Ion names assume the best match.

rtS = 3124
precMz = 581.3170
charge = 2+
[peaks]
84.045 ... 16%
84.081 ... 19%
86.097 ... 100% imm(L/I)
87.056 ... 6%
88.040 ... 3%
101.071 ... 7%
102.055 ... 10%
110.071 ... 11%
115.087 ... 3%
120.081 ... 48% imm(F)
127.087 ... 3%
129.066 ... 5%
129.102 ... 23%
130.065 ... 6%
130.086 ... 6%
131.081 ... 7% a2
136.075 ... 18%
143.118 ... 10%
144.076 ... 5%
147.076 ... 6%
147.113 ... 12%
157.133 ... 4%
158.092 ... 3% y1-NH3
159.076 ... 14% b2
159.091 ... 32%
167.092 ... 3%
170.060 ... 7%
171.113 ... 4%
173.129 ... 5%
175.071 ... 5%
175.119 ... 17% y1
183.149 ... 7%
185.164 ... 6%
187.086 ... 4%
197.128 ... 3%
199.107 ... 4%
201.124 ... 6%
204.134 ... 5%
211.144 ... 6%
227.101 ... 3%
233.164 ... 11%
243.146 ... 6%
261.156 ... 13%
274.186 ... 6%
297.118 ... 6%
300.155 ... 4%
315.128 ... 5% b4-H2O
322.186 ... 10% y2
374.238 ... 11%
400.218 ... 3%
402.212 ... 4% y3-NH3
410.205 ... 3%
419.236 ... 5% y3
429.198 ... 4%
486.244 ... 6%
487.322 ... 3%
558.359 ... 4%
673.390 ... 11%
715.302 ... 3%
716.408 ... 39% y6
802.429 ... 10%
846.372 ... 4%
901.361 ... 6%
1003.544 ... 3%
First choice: SASSLPSLPFR
ID confidence: 0.99
Chemical formula: C52H84N14O16 | Calculated mass: 1160.6190 Da | Precursor mass error: +0.4 ppm | Intensity explained: 39% | Organism: Phaeodactylum tricornutum | Measured neutral mass: 1160.619 Da | Residues the ladder does not order: S1-A2, S3-L5, P6-L8
Apparently also in the isolation window: SSWEDAIIGGK, charge 2, m/z 581.79; its peaks: y1 147.11, b2 175.07, y2 204.13, y3 261.16, y4 374.24, y5 487.32, y6 558.36, y7 673.39, y8 802.43

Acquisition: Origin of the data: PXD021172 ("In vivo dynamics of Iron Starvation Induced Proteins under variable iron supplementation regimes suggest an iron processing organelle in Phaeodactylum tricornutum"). The sample under study is from Phaeodactylum tricornutum. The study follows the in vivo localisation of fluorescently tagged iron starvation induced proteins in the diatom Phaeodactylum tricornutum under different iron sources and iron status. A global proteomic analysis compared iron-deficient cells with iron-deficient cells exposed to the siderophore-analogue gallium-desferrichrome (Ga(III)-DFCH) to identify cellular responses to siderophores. Protein digestion was performed with trypsin. Recorded on Q Exactive Plus.